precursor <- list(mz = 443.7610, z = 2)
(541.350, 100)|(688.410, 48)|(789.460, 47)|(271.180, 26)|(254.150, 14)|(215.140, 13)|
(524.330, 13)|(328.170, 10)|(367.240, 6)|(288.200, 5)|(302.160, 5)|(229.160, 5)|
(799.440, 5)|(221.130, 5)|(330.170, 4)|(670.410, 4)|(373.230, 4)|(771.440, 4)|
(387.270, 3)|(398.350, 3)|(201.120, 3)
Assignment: PTFPGVIR [near certain, 99%]
Explained intensity: 79%
Backbone bonds with an ion: 5 of 7
Observed mass: 885.507 Da
Interpreted peaks:
288.200 y2
387.270 y3
541.350 y5
271.180 y5^2+
688.410 y6
789.460 y7
771.440 y7-18
328.170 b3-18
254.150 internal PGV

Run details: The sample was obtained from Rattus norvegicus. Primary rat hepatocyte proteins digested and analysed by LC-MS/MS on a Q Exactive HF-X to identify 3-OH-NBP-modified Cys, Lys and Ser sites. Protein cleavage by trypsin. The mass spectrometer was Q Exactive HF-X.